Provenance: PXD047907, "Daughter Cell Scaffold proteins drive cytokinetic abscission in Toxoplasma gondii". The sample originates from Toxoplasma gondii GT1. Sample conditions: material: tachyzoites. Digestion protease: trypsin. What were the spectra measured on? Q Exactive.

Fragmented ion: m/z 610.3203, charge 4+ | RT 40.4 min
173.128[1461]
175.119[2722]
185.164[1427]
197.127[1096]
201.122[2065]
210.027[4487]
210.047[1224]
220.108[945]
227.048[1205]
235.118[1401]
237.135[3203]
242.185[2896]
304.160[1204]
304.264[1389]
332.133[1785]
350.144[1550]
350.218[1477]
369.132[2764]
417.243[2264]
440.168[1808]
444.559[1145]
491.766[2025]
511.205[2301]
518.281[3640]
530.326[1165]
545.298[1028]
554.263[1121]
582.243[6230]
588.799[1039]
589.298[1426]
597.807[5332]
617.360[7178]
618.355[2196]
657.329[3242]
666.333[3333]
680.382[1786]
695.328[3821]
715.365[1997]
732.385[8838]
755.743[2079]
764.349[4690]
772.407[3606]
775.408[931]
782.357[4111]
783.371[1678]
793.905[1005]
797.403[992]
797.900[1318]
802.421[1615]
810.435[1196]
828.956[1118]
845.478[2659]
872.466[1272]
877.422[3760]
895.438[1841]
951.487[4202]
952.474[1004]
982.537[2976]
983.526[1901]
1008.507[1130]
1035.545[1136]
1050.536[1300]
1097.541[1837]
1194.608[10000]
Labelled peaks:
m/z 175.119: y1 +R
m/z 304.160: y2 +E
m/z 417.243: y3 +I
m/z 530.326: y4 +L
m/z 617.360: y5 +S
m/z 732.385: y6 +D
m/z 845.478: y7 +L
m/z 982.537: y8 +H
m/z 491.766: y8^2+
m/z 1097.541: y9 +D
m/z 1194.608: y10 +P
m/z 597.807: y10^2+
m/z 666.333: y11^2+ +H
m/z 444.559: y11^3+
m/z 772.407: y13^2+ +IV
m/z 828.956: y14^2+ +L
m/z 872.466: y15^2+ +S
m/z 369.132: b3 +C(cam)AH
m/z 440.168: b4 +A
m/z 511.205: b5 +A
m/z 582.243: b6 +A
m/z 695.328: b7 +L
m/z 782.357: b8 +S
m/z 895.438: b9 +L
m/z 797.403: b15^2+
m/z 715.365: y6-NH3
m/z 588.799: y10-H2O^2+
m/z 589.298: y10-NH3^2+
m/z 657.329: y11-H2O^2+
m/z 764.349: b8-H2O
m/z 877.422: b9-H2O
m/z 545.298: b11-H2O^2+
m/z 173.128: internal LS-CO
m/z 201.122: internal LS
m/z 235.118: internal HP
m/z 237.135: internal VH
m/z 350.144: internal HPD
m/z 350.218: internal IVH
m/z 797.900: b15^2+ 13C
Match: C(cam)AHAAALSLIVHPDHLDSLIER
Assignment confidence: very high
Competing matches: none in contention
PTMs: carbamidomethylation on C1 | Calculated mass: 2437.2536 Da | Error: -0.6 ppm | Bonds covered: 18 of 21 | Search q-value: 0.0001 | Protein match: Clathrin heavy chain (TGGT1_290950, A0A125YSB0) | Organism: Toxoplasma gondii | Measured neutral mass: 2437.252 Da | Order taken from the database: C1-H3, I10-V11